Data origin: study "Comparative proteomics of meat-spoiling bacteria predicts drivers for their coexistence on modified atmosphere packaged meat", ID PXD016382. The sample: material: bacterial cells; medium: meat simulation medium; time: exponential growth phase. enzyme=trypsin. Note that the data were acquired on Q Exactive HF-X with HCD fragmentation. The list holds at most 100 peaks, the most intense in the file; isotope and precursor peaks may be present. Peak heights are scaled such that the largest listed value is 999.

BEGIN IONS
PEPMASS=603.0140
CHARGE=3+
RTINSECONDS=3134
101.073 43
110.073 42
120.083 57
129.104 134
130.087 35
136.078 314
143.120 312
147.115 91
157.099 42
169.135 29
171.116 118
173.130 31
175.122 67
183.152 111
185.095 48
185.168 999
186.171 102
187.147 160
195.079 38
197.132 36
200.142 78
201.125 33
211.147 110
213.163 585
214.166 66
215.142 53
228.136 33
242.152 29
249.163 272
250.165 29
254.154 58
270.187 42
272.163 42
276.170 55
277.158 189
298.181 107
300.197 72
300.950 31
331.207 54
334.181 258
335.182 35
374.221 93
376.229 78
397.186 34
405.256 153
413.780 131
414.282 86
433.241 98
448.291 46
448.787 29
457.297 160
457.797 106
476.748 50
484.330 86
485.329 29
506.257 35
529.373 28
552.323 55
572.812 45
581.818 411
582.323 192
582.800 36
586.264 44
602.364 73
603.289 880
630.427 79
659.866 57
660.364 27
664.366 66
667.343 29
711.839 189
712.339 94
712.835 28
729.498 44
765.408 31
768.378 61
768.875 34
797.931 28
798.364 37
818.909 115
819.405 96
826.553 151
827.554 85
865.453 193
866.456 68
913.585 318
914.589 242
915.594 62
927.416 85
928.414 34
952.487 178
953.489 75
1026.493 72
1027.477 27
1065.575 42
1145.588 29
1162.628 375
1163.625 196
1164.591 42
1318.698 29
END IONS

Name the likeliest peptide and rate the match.
LVYIGVPLSPTDYNKK 0.99

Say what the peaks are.
y1 = 147.115 | y4 = 552.323 | y5^2+ = 334.181 | y7 = 865.453 | y8 = 952.487 | y8^2+ = 476.748 | y9 = 1065.575 | y10 = 1162.628 | y10^2+ = 581.818 | y12^2+ = 659.866 | b2 = 213.163 | b3 = 376.229 | y1-H2O = 129.104 | y1-NH3 = 130.087 | y10-H2O^2+ = 572.812 | a2 = 185.168 | int(IG-CO) = 143.120 | int(GV) = 157.099 | int(VP-CO) = 169.135 | int(IG) = 171.116 | int(LS-CO) = 173.130 | int(PL-CO) = 183.152 | int(SP) = 185.095 | int(VP) = 197.132 | int(LS) = 201.125 | int(PL) = 211.147 | int(YI-CO) = 249.163 | int(GVP) = 254.154 | int(IGV) = 270.187 | int(YI) = 277.158 | int(PLS) = 298.181 | imm. Y = 136.078 | a2 isotope = 186.171 | b2 isotope = 214.166 | int(YI-CO) isotope = 250.165 | y10^2+ isotope = 582.323 | y12^2+ isotope = 660.364 | y7 isotope = 866.456 | y8 isotope = 953.489 | y10 isotope = 1163.625

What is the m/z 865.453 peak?
mz=865.453; ion=y7; description=the last 7 residues (PTDYNKK), charge 1+

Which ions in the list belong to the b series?
b2 and b3.